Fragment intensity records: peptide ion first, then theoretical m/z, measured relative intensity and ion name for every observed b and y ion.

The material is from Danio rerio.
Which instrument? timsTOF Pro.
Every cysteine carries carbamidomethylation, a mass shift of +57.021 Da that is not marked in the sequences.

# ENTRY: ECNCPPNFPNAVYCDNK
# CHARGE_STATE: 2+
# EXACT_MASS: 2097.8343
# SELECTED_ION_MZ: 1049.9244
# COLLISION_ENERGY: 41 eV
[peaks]
* 376.18[17.3] "y3"
* 404.12[51.9] "b3"
* 536.21[76.9] "y4"
* 564.15[100.0] "b4"
* 661.21[42.3] "b5"
* 699.28[51.9] "y5"
* 872.30[17.3] "b7"
* 1019.37[40.4] "b8"
* 1080.48[19.2] "y9"
* 1400.57[59.6] "b12"
* 1438.64[21.2] "y12"

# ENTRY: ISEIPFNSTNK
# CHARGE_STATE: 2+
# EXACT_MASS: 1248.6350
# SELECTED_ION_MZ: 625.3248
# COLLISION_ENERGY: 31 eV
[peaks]
* 201.12[50.9] "b2"
* 261.16[52.7] "y2"
* 330.17[89.1] "b3"
* 362.20[67.3] "y3"
* 443.25[32.7] "b4"
* 449.24[58.2] "y4"
* 563.28[85.4] "y5"
* 710.35[34.5] "y6"
* 807.40[100.0] "y7"
* 920.48[52.7] "y8"
* 1049.53[23.6] "y9"
* 1136.56[18.2] "y10"

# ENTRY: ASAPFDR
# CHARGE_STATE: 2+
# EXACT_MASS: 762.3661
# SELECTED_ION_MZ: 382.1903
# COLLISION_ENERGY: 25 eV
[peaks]
* 230.11[4.8] "b3"
* 290.15[25.4] "y2"
* 327.17[11.0] "b4"
* 437.21[84.4] "y3"
* 474.23[17.4] "b5"
* 534.27[100.0] "y4"
* 589.26[9.6] "b6"
* 605.30[30.7] "y5"
* 692.34[17.2] "y6"

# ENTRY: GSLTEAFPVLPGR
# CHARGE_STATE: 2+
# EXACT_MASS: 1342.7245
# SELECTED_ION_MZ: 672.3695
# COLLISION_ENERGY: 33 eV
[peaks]
* 329.19[19.1] "y3"
* 359.19[12.7] "b4"
* 442.28[19.6] "y4"
* 488.24[10.1] "b5"
* 541.35[10.3] "y5"
* 559.27[14.1] "b6"
* 638.40[100.0] "y6"
* 706.34[6.4] "b7"
* 785.47[15.6] "y7"
* 803.39[5.6] "b8"
* 856.50[24.4] "y8"
* 985.55[14.3] "y9"
* 1015.55[9.6] "b10"
* 1086.59[7.4] "y10"
* 1112.60[8.8] "b11"

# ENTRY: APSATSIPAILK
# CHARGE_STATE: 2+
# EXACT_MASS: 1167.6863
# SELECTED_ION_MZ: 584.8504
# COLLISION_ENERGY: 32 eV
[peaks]
* 256.13[48.0] "b3"
* 260.20[33.7] "y2"
* 327.17[21.1] "b4"
* 373.28[30.9] "y3"
* 428.21[24.6] "b5"
* 444.32[13.1] "y4"
* 515.25[12.6] "b6"
* 541.37[100.0] "y5"
* 628.33[37.7] "b7"
* 654.45[13.1] "y6"
* 725.38[31.4] "b8"
* 741.49[12.6] "y7"
* 796.42[5.1] "b9"
* 842.53[57.7] "y8"
* 909.50[25.7] "b10"
* 913.57[12.6] "y9"
* 1000.60[32.6] "y10"
* 1022.59[25.7] "b11"

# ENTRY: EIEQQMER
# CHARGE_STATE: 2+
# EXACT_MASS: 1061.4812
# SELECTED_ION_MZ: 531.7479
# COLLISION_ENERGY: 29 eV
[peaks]
* 243.13[53.6] "b2"
* 304.16[46.4] "y2"
* 372.18[39.2] "b3"
* 435.20[93.8] "y3"
* 563.26[47.4] "y4"
* 691.32[68.0] "y5"
* 820.36[100.0] "y6"

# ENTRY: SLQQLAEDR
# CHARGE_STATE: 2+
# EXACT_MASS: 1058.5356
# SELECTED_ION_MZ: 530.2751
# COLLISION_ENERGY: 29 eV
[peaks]
* 290.15[53.7] "y2"
* 329.18[28.1] "b3"
* 419.19[33.9] "y3"
* 457.24[36.4] "b4"
* 490.23[80.2] "y4"
* 570.32[20.7] "b5"
* 603.31[100.0] "y5"
* 641.36[7.4] "b6"
* 731.37[60.4] "y6"
* 859.43[64.5] "y7"

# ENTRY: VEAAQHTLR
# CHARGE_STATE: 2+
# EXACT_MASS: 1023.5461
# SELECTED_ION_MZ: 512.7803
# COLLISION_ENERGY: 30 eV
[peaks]
* 229.12[13.1] "b2"
* 288.20[12.4] "y2"
* 300.16[10.9] "b3"
* 371.19[18.5] "b4"
* 389.25[25.2] "y3"
* 499.25[11.6] "b5"
* 526.31[65.3] "y4"
* 636.31[2.4] "b6"
* 654.37[23.3] "y5"
* 725.41[63.2] "y6"
* 737.36[13.5] "b7"
* 796.44[100.0] "y7"
* 850.44[2.1] "b8"
* 925.48[29.7] "y8"

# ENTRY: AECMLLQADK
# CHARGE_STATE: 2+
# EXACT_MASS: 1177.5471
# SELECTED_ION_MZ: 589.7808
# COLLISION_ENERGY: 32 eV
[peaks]
* 333.18[25.5] "y3"
* 361.12[52.9] "b3"
* 461.24[27.4] "y4"
* 492.16[20.3] "b4"
* 574.32[100.0] "y5"
* 605.24[23.5] "b5"
* 687.40[49.7] "y6"
* 818.44[7.2] "y7"
* 978.47[20.9] "y8"

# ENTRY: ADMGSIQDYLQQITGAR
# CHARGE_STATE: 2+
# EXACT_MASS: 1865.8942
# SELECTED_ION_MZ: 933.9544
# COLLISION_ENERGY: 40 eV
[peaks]
* 303.18[34.3] "y3"
* 318.11[53.9] "b3"
* 375.13[22.5] "b4"
* 404.23[69.6] "y4"
* 462.17[34.3] "b5"
* 517.31[100.0] "y5"
* 575.25[70.6] "b6"
* 645.37[94.1] "y6"
* 703.31[64.7] "b7"
* 773.43[43.1] "y7"
* 818.33[18.6] "b8"
* 886.51[20.6] "y8"
* 981.40[22.5] "b9"
* 1049.57[30.4] "y9"
* 1094.48[21.6] "b10"
* 1164.60[67.6] "y10"
* 1222.54[31.4] "b11"
* 1292.66[43.1] "y11"
* 1492.78[8.8] "y13"

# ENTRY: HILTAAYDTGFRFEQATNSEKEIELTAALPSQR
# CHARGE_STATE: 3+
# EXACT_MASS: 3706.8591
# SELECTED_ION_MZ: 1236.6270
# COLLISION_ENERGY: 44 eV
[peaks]
* 487.26[100.0] "y4"
* 536.32[59.3] "b5"
* 600.35[35.6] "y5"
* 671.38[33.9] "y6"
* 742.42[33.9] "y7"
* 843.47[15.3] "y8"
* 885.45[16.9] "b8"
* 956.55[15.3] "y9"
* 1062.51[16.9] "b19^2"
* 1191.08[76.3] "b21^2"
* 1554.77[20.3] "b28^2"

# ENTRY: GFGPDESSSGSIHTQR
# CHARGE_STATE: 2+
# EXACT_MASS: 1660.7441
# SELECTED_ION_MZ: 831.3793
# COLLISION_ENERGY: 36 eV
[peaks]
* 303.18[82.8] "y2"
* 404.23[74.1] "y3"
* 474.20[55.2] "b5"
* 541.28[100.0] "y4"
* 603.24[15.5] "b6"
* 654.37[87.9] "y5"
* 741.40[34.5] "y6"
* 777.30[17.2] "b8"
* 798.42[37.9] "y7"
* 885.45[63.8] "y8"
* 972.49[75.9] "y9"
* 1059.52[15.5] "y10"
* 1121.47[20.7] "b12"
* 1188.56[39.6] "y11"
* 1258.53[32.8] "b13"
* 1400.64[37.9] "y13"